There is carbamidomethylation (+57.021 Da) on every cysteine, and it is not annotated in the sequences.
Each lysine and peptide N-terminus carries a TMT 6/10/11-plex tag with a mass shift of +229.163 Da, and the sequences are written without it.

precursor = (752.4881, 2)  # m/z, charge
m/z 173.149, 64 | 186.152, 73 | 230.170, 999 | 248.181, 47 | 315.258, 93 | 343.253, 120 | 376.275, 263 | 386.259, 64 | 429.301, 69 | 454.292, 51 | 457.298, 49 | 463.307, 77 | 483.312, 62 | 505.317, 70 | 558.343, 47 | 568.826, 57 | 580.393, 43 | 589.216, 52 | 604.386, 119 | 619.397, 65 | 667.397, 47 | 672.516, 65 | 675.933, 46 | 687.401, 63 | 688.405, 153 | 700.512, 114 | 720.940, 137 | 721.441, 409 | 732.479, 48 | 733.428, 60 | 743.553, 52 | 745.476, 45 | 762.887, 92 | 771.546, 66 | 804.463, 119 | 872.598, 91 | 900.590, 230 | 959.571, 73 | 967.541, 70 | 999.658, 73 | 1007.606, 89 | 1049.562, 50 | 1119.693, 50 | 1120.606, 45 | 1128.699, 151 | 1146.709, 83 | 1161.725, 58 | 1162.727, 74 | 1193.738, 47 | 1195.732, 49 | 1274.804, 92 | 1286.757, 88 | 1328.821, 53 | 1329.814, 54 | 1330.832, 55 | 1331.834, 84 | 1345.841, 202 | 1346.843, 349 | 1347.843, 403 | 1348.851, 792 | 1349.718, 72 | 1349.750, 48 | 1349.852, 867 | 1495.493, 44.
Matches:
1. LKAEVEK: 99%
Molecular formula: C60[13C]12H125N12[15N]3O18
Precursor mass error: -1.6 ppm
Bonds covered: 6 of 6
Identified fragments: y1 (376.275); y2 (505.317); y3 (604.386); y4 (733.428); y5 (804.463); y6 (1161.725); b1 (343.253); b2 (700.512); b3 (771.546); b4 (900.590); b5 (999.658); b6 (1128.699); a1 (315.258); a2 (672.516); a3 (743.553); a4 (872.598); tag ion (230.170); y6 M+1 (1162.727)

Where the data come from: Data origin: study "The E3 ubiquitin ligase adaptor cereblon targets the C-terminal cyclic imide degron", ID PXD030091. The study covers Homo sapiens and Bos taurus. The sample: strain: MM.1S; material: cells. The peptides result from digestion with trypsin. Spectra were acquired by HCD fragmentation; the instrument was Orbitrap Fusion Lumos.